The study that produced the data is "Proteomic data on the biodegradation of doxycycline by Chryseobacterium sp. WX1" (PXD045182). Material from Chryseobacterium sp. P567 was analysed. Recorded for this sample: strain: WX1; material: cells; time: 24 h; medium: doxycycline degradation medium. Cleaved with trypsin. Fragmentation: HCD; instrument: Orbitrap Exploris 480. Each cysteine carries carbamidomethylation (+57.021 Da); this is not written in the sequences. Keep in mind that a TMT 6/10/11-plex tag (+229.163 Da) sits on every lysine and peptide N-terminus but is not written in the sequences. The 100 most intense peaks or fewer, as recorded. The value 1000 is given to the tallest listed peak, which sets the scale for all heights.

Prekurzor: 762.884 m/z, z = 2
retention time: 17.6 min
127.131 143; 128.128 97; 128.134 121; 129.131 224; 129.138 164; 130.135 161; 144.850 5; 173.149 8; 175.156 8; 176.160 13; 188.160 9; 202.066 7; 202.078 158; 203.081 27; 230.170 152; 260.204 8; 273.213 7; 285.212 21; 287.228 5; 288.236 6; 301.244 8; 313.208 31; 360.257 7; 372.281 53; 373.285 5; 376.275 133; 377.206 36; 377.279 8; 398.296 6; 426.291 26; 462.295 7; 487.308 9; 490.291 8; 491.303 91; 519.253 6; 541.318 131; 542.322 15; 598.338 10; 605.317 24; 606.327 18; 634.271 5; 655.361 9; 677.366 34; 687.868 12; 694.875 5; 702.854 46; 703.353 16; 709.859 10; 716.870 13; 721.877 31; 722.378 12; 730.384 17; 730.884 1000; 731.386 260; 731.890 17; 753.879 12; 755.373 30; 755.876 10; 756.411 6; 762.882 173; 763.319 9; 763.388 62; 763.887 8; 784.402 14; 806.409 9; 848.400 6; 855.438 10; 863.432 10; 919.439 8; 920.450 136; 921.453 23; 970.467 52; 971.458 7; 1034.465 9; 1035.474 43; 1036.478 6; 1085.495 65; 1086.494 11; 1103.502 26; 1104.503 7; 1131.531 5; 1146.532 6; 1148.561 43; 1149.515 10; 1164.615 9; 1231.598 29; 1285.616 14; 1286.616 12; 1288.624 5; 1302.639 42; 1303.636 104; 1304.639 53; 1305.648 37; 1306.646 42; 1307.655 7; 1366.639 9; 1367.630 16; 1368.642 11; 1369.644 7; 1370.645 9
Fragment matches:
ion	m/z
parent-CH4SO++	730.884
parent-CH4SO++ iso1	731.386
reporter	129.131
parent++	762.882
reporter	129.138
reporter	130.135
cleaved tag	230.170
reporter	127.131
y7+	920.450
y1+	376.275
b3-CH4SO+	541.318
reporter	128.134
reporter	128.128
y2+	491.303
b9-CH4SO+	1085.495
parent++ iso1	763.388
b8-CH4SO+	970.467
y9+	1148.561
y8+	1035.474
b1+	377.206
y4+	677.366
b2-CH4SO+	426.291
b3+	605.317
y7+ iso1	921.453
parent-CH4SO++ iso2	731.890
b3-CH4SO+ iso1	542.322
b6-CH4SO+	784.402
parent-H2O++	753.879
b9-CH4SO+ iso1	1086.494
y6+	863.432
b4-CH4SO+	598.338
b7-CH4SO+	855.438
b8+	1034.465
b5-CH4SO+	655.361
y5+	806.409
b2+	490.291
parent++ iso2	763.887
y1+ iso1	377.279
b7+	919.439
a2+	462.295
y8+ iso1	1036.478
b6+	848.400
y9-NH3+	1131.531
Putative IDs:
1. M(+15.99)IDGGEADDK [99%]
Chemical formula: C57[13C]8H107N13[15N]2O24S; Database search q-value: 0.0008